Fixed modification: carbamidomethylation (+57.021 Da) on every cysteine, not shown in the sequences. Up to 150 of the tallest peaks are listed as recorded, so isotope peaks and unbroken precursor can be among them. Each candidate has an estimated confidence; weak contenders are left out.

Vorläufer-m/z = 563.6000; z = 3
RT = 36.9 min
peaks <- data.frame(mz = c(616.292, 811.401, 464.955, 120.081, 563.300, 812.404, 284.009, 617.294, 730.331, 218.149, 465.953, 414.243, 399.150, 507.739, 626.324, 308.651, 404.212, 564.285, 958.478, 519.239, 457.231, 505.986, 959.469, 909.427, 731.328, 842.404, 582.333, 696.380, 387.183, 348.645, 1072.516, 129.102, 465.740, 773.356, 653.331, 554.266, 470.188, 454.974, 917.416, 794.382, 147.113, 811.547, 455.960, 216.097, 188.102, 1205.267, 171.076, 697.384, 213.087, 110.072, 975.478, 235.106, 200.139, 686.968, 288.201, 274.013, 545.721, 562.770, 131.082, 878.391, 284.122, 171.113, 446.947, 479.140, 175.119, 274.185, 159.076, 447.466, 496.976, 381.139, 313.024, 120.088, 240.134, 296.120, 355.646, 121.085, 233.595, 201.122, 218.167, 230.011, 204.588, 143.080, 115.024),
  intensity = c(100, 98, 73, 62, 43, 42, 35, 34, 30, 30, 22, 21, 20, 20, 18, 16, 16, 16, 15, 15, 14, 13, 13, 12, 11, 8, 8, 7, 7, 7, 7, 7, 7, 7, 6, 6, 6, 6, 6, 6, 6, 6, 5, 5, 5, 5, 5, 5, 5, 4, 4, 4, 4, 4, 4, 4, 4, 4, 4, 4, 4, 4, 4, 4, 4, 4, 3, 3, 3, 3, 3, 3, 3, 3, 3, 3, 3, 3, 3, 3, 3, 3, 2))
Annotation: 120.081 imm. F, 121.085 imm. F 13C, 129.102 y1-18, 131.082 a2, 147.113 y1, 159.076 b2, 200.139 y2-18, 201.122 y2-17, 213.087 int PD, 218.149 y2, 240.134 b3-18, 284.122 int PDA, 308.651 y6(2+), 387.183 y4-17, 399.150 int PDAD, 404.212 y4, 414.243 b4, 470.188 int PDADA, 519.239 y5, 582.333 b6, 616.292 y6, 617.294 y6 13C, 696.380 b7, 697.384 b7 13C, 730.331 y7, 731.328 y7 13C, 794.382 b8-17, 811.401 b8, 812.404 b8 13C, 958.478 b9, 1072.516 b10
Peptide matches:
#1 GTVRPANDFNPDADAK selected as M+1	0.50
#2 GTVRPANDFN[Deamidated]PDADAK	0.40
Source protein: Annexin A6 (ANXA6, P08133); Position in protein: 355-370; Species: Homo sapiens; Precursor neutral mass: 1687.778 Da (M+1 peak)

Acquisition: The sample comes from Homo sapiens. Digested with trypsin. Fragmentation = HCD.